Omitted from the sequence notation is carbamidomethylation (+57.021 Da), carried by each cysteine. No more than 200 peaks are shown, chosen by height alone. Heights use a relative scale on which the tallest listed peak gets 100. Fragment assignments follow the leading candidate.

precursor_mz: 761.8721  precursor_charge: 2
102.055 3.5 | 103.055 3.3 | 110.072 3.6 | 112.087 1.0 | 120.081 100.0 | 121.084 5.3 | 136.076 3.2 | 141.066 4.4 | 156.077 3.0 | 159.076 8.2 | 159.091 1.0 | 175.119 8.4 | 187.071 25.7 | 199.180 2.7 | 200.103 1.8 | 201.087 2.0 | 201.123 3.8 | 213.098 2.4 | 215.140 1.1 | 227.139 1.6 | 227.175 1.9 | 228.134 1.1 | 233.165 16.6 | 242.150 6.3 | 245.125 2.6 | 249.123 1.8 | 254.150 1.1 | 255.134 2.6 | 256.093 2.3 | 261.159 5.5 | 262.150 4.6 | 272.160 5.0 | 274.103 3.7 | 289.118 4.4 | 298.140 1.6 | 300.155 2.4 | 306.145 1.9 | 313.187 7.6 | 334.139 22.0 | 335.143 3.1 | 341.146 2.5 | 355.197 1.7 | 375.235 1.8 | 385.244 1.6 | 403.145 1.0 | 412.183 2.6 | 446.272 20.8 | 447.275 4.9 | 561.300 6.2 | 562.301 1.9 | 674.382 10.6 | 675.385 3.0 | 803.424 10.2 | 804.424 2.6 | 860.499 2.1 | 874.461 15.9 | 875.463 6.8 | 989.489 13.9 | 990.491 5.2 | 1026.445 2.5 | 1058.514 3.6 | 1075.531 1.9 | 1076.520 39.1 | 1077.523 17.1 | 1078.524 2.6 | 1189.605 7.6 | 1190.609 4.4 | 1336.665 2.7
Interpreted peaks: 175.119 [y1 +R], 262.150 [y2 +S], 375.235 [y3 +L], 446.272 [y4 +A], 561.300 [y5 +D], 674.382 [y6 +L], 803.424 [y7 +Q[Deamidated]], 874.461 [y8 +A], 989.489 [y9 +D], 1076.520 [y10 +S], 1189.605 [y11 +L], 1336.665 [y12 +F], 187.071 [b2 +GE], 334.139 [b3 +F], 245.125 [y2-NH3], 1058.514 [y10-H2O], 159.076 [a2], 306.145 [a3], 201.087 [int AQ[Deamidated]], 201.123 [int LS], 233.165 [int FL-CO], 254.150 [int ALS-H2O], 256.093 [int SDA-H2O], 261.159 [int FL], 272.160 [int ALS], 274.103 [int SDA], 300.155 [int LDA], 403.145 [int SDAQ[Deamidated]], 102.055 [immonium E], 112.087 [immonium R-NH3], 120.081 [immonium F], 121.084 [immonium F 13C], 335.143 [b3 13C], 447.275 [y4 13C], 562.301 [y5 13C], 675.385 [y6 13C], 804.424 [y7 13C], 875.463 [y8 13C], 990.491 [y9 13C], 1077.523 [y10 13C], 1078.524 [y10 13C2], 1190.609 [y11 13C]
Candidate peptides:
1. GEFLSDAQ[Deamidated]LDALSR, very high, 99%
Modifications: deamidation on Q8; Theoretical neutral mass: 1521.7311 Da; Bonds covered: 12 of 13; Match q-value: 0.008; Measured neutral mass: 1521.730 Da; Order not shown by the fragments: G1-E2

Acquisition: The sample was obtained from Synechococcus elongatus PCC 7942 = FACHB-805. Sample conditions: strain: PCC 7942; material: isolated thylakoid membranes; genotype: wild type; medium: BG11; treatment: growth light (40 µmol photons m-2 s-1); time: 14 days. Protease used: trypsin. The peptides were measured on Q Exactive.